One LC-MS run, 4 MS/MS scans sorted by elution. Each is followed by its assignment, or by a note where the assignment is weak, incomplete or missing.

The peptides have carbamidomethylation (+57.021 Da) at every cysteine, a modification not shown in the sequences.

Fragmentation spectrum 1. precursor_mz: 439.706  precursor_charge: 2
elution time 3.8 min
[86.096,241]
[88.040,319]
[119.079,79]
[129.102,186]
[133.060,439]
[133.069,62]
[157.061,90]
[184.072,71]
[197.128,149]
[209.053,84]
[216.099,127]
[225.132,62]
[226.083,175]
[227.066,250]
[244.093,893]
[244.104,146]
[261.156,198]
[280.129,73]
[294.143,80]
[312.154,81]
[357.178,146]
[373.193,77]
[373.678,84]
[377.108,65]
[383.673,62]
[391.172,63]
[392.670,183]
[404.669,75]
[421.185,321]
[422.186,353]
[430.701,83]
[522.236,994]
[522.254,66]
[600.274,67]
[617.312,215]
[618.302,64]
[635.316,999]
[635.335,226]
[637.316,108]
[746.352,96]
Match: DQLTCNK
Probability correct: 0.98
Lower-ranked matches: none found
Matched peaks:
- Imm-L/I, 86.10
- a1, 88.04
- y1-H2O, 129.10
- a2, 216.10
- b2-H2O, 226.08
- b2-NH3, 227.07
- b2, 244.09
- y2, 261.16
- b3, 357.18
- y6-H2O 2+, 373.19
- y6-NH3 2+, 373.68
- y3, 421.19
- precursor-H2O 2+, 430.70
- y4, 522.24
- y5-H2O, 617.31
- y5-NH3, 618.30
- y5, 635.32
- y6-NH3, 746.35

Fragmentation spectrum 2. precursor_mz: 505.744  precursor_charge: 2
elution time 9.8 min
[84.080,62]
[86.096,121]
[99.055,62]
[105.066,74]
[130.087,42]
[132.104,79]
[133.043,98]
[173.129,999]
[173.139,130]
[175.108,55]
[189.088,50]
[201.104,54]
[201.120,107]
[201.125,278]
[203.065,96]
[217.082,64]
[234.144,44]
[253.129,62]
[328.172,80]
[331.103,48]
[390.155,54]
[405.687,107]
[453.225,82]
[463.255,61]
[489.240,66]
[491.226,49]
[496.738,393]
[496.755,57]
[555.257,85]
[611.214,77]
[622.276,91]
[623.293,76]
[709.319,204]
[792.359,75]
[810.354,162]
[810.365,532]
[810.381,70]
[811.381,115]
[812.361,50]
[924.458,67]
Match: SLTSCLDSK
Probability correct: 0.98
Lower-ranked matches: none found
Matched peaks:
- Imm-K-NH3, 84.08
- Imm-L/I, 86.10
- y1-NH3, 130.09
- Imm-C(cam), 133.04
- a2, 173.13
- internal-TS, 189.09
- b2, 201.13
- internal-DS, 203.07
- y2, 234.14
- y7 2+, 405.69
- y8-H2O 2+, 453.23
- precursor-H2O 2+, 496.74
- y6, 709.32
- y7-H2O, 792.36
- y7, 810.37

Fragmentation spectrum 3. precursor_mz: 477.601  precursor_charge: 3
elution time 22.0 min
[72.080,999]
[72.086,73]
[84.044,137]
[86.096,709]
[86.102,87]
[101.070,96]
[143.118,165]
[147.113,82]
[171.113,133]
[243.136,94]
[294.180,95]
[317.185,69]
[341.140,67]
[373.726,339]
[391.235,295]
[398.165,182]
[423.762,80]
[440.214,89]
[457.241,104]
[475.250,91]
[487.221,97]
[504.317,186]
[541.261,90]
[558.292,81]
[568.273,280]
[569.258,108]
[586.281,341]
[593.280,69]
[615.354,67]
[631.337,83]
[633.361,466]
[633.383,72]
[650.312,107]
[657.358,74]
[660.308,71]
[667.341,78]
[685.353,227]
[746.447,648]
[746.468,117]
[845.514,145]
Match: VAEGTQVLELPFK
Probability correct: 0.99
Lower-ranked matches: none found
Matched peaks:
- Imm-V, 72.08
- Imm-E-H2O, 84.04
- Imm-L/I, 86.10
- Imm-Q, 101.07
- a2, 143.12
- y1, 147.11
- b2, 171.11
- internal-LE, 243.14
- y2, 294.18
- y5 2+, 317.19
- y6 2+, 373.73
- y3, 391.24
- b5-H2O, 440.21
- y4, 504.32
- a6, 558.29
- b6-H2O, 568.27
- b6-NH3, 569.26
- b6, 586.28
- y5-H2O, 615.35
- y5, 633.36
- y12-H2O 2+, 657.36
- b7-H2O, 667.34
- b7, 685.35
- y6, 746.45
- y7, 845.51

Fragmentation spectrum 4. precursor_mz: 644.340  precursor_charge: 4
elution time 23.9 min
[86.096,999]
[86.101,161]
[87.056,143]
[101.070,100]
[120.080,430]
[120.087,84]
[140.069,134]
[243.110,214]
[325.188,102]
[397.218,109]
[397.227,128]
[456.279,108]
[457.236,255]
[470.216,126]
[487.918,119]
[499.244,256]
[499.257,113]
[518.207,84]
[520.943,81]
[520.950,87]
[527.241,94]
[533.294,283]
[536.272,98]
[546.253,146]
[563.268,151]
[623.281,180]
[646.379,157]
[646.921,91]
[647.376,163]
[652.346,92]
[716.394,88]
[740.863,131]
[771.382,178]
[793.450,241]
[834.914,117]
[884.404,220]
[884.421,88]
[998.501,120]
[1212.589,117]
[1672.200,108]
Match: TLNQPDSQLQLTTGNGLFLSEGLK
Probability correct: 0.60
Lower-ranked matches: none found
Matched peaks:
- Imm-L/I, 86.10
- Imm-N, 87.06
- Imm-Q, 101.07
- Imm-F, 120.08
- internal-NQ, 243.11
- y7 2+, 397.23
- internal-LQLT, 456.28
- b4, 457.24
- y5, 533.29
- y6, 646.38
- y14-H2O 2+, 716.39
- y7, 793.45
- b8, 884.40

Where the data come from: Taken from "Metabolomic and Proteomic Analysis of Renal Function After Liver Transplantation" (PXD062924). Sample source (organism): Homo sapiens. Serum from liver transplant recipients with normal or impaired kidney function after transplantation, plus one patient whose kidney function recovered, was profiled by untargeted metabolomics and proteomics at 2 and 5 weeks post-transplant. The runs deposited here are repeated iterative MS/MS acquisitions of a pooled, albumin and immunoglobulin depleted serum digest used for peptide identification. Recorded for this sample: run type: pooled QC; method: iterative MS/MS, 8 µl injection, HSA/immunoglobulin depleted. The digesting enzyme was trypsin. Fragmentation method: CID.